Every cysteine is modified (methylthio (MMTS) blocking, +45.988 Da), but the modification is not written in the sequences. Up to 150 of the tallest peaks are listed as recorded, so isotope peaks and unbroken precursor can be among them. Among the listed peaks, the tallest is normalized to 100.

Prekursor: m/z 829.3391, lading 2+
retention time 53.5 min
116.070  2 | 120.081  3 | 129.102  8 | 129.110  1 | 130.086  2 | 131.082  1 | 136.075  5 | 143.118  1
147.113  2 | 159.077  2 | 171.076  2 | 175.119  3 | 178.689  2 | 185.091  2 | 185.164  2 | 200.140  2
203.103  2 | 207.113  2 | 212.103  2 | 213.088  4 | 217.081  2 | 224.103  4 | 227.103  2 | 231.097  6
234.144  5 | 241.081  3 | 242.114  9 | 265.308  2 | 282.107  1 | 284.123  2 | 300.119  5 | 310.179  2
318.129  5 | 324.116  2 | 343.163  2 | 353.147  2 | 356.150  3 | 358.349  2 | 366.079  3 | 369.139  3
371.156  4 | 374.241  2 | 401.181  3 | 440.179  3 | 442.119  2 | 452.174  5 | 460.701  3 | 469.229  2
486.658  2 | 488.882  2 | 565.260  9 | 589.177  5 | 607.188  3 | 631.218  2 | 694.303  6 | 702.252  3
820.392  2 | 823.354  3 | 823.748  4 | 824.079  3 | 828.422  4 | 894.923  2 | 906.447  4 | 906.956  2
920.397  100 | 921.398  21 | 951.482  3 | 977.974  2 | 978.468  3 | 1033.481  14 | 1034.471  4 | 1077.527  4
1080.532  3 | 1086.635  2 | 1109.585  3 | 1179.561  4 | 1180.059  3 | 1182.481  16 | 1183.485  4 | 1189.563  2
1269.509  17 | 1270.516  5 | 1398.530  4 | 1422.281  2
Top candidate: ASTESCLPEEIQCR
Probability correct: 0.99
Could also be: none in contention
Modified residues: only the fixed ones | Monoisotopic mass: 1656.6616 Da | Precursor mass error: +1.2 ppm | Share of listed intensity explained: 63% | Bond coverage: 11 of 13 | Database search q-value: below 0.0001 | Source protein: Vitellogenin receptor-like (LOC103505826, A0A3Q0IR92) | Position in protein: 74-87 | Organism: Diaphorina citri | Neutral mass: 1656.664 Da | Order taken from the database: A1-S2, T3-E4
Identified fragments:
| m/z | ion |
|---|---|
| 920.397 | y7 |
| 921.398 | y7 isotope |
| 1269.509 | y10 |
| 1182.481 | y9 |
| 1033.481 | y8 |
| 565.260 | y4 |
| 242.114 | b3-H2O |
| 231.097 | internal-TE |
| 694.303 | y5 |
| 452.174 | y3 |
| 318.129 | internal-STE |
| 1270.516 | y10 isotope |
| 300.119 | internal-STE-H2O |
| 1183.485 | y9 isotope |
| 213.088 | internal-TE-H2O |
| 371.156 | b4-H2O |
| 823.354 | y6 |
| 175.119 | y1 |
| 607.188 | b6-H2O |
| 460.701 | y7 2+ |
| 366.079 | internal-ESC |
| 469.229 | internal-LPEE |
| 203.103 | internal-TE-CO |
| 159.077 | b2 |
| 217.081 | internal-ES |
| 227.103 | internal-PE |
| 324.116 | y2 |
| 131.082 | a2 |

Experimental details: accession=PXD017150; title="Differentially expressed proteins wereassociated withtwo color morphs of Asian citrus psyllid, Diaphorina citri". Sample from Diaphorina citri. Peptides were generated by digestion with trypsin. The measurements were made on Q Exactive.